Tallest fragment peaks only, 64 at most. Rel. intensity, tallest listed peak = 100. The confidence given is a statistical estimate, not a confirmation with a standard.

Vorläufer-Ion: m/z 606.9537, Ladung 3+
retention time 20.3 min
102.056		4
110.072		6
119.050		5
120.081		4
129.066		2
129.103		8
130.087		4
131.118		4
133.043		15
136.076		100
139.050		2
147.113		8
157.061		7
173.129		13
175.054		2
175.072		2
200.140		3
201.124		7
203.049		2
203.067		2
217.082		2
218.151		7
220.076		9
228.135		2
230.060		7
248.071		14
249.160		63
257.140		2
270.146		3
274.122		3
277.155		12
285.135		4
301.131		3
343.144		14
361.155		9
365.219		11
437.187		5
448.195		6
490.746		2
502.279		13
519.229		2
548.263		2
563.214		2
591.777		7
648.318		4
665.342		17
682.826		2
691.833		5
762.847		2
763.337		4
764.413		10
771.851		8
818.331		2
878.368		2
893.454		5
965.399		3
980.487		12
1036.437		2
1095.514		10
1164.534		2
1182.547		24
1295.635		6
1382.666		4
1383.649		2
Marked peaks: 102.056 immonium E, 110.072 immonium H, 120.081 immonium F, 129.103 y1-H2O, 130.087 y1-NH3, 133.043 immonium C(cam), 136.076 immonium Y, 147.113 y1, 175.072 internal-SD-CO, 200.140 y2-H2O, 201.124 y2-NH3, 203.067 internal-SD, 217.082 internal-SE, 218.151 y2, 220.076 internal-C(cam)S-CO, 230.060 internal-C(cam)S-H2O, 248.071 internal-C(cam)S, 249.160 a2, 257.140 internal-HF-CO, 274.122 internal-LC(cam), 277.155 b2, 285.135 internal-HF, 301.131 internal-YH, 343.144 internal-LC(cam)S-H2O, 361.155 internal-LC(cam)S, 365.219 y3, 437.187 b3, 490.746 y8²⁺, 502.279 y4, 548.263 y9²⁺, 591.777 y10²⁺, 648.318 y11²⁺, 665.342 y5, 682.826 y12-H2O²⁺, 691.833 y12²⁺, 762.847 y13-H2O²⁺, 763.337 y13-NH3²⁺, 764.413 y6, 771.851 y13²⁺, 893.454 y7, 980.487 y8, 1095.514 y9, 1164.534 y10-H2O, 1182.547 y10, 1295.635 y11, 1382.666 y12
Interpretation: YLC(cam)SLSDSEVYHFAK
Reliability: 99%
Competing matches: none close
Modifications: carbamidomethylation on C3
Precursor mass error: +5.4 ppm
Explained intensity: 88%
Backbone bonds with an ion: 13 of 14
Protein: Pyridoxal 5'-phosphate synthase subunit Pdx1 (pdx1, C6KT50)
Residues: 175-189
Protein's organism: Plasmodium falciparum
Precursor neutral mass: 1817.839 Da
Order not shown by the fragments: Y1-L2

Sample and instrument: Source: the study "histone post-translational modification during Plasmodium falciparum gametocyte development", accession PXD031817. In terms of species, the sample is from Plasmodium falciparum 3D7. Experimental condition: strain: 3D7; material: gametocytes; extract: acid-extracted histones, in-gel digest. The protein sample was treated with trypsin for digestion. MS/MS acquired on Q Exactive Plus.